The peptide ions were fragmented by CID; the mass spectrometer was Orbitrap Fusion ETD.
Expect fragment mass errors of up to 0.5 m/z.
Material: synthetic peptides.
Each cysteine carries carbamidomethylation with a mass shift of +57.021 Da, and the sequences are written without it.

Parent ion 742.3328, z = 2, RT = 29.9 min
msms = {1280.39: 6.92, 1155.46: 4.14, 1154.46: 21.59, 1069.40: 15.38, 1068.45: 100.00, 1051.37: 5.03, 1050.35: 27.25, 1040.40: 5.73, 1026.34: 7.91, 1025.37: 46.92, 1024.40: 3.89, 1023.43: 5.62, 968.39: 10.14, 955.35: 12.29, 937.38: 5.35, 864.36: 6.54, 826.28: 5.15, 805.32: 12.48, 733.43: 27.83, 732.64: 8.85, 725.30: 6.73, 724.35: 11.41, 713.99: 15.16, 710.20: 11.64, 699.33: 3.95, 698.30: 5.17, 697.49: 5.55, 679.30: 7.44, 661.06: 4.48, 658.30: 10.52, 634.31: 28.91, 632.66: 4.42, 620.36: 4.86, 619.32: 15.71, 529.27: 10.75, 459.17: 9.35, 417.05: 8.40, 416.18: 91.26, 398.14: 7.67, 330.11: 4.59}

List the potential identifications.
TDIEGYM(+15.99)ELPDGK (0.99)

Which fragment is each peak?
416.18 is y4; 529.27 is y5 +L; 658.30 is y6 +E; 805.32 is y7 +M(+15.99); 968.39 is y8 +Y; 1025.37 is y9 +G; 1154.46 is y10 +E; 634.31 is y11^2 +I; 330.11 is b3 +TDI; 459.17 is b4 +E; 679.30 is b6 +GY; 826.28 is b7 +M(+15.99); 955.35 is b8 +E; 1068.45 is b9 +L; 1280.39 is b11 +PD; 398.14 is y4-H2O; 937.38 is b8-H2O; 1050.35 is b9-H2O; 1040.40 is a9; 733.43 is p-H2O^2; 417.05 is y4 iso1; 1026.34 is y9 iso1; 1051.37 is b9-H2O iso1; 1069.40 is b9 iso1; 1155.46 is y10 iso1

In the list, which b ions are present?
b3, b4, b6, b7, b8, b9 and b11.

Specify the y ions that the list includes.
y4, y5, y6, y7, y8, y9, y10 and y11.